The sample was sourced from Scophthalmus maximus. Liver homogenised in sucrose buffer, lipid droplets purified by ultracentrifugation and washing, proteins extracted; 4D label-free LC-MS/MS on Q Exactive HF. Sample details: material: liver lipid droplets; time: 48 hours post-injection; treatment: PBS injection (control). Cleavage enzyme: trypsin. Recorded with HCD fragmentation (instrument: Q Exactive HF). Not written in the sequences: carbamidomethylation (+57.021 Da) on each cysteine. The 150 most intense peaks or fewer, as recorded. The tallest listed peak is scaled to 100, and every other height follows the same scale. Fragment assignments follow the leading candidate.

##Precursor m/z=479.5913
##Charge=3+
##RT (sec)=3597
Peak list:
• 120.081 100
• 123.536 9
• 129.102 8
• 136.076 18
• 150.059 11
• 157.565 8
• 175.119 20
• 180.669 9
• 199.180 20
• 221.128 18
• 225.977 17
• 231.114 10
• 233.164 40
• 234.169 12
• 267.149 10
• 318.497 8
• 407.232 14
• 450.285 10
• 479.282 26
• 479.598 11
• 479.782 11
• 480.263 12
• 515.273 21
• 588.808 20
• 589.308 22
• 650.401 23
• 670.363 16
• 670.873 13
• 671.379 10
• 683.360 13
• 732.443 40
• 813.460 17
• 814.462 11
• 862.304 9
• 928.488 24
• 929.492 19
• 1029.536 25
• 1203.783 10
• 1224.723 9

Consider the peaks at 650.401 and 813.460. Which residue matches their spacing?
The match is tyrosine (Y): gap 163.059, residue mass 163.063.

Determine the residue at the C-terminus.
Arginine (R)

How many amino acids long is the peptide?
Number of residues: 11.

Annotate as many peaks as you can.
120.08: Imm-F, 136.08: Imm-Y, 175.12: y1, 233.16: a2, 234.17: a2 13C, 407.23: y6++, 450.29: y3, 515.27: y8++, 588.81: y9++, 589.31: y9++ 13C, 650.40: y5, 813.46: y6, 814.46: y6 13C, 928.49: y7, 929.49: y7 13C, 1029.54: y8

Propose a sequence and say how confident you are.
LFFTDYSLFKR
Match probability: 99%
Other contenders: none